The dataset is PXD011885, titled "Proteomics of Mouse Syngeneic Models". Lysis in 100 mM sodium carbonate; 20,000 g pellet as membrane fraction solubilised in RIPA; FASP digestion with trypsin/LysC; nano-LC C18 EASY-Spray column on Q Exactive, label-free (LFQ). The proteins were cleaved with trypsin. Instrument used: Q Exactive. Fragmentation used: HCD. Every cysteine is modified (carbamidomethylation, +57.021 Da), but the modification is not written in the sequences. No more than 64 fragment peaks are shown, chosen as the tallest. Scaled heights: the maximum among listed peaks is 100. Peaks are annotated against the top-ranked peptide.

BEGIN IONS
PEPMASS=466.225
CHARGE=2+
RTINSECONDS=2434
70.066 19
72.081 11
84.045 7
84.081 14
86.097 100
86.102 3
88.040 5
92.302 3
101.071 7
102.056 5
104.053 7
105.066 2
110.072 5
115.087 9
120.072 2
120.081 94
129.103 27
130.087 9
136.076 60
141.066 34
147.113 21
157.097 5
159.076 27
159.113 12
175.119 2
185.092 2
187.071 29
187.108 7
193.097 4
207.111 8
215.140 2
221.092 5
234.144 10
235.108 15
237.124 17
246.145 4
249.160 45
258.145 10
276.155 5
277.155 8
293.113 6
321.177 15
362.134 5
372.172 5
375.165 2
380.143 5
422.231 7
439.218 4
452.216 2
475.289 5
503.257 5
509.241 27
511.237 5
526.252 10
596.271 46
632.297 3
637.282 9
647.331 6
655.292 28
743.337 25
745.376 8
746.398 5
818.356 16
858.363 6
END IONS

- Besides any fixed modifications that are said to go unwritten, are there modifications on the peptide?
  No.

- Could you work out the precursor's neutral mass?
  Neutral mass: 930.435 Da; formula: (m/z − 1.00728) × 2.

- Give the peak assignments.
  147.113 = y1 +K, 276.155 = y2 +E, 439.218 = y3 +Y, 526.252 = y4 +S, 655.292 = y5 +E, 818.356 = y6 +Y, 277.155 = b2 +LY, 129.103 = y1-18, 130.087 = y1-17, 258.145 = y2-18, 637.282 = y5-18, 249.160 = a2, 362.134 = internal-YES-18, 380.143 = internal-YES, 84.045 = imm(E-18), 84.081 = imm(K-17), 86.097 = imm(L/I), 102.056 = imm(E), 136.076 = imm(Y)

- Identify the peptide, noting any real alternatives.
  LYESYEK [99%]

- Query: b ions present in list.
  b2.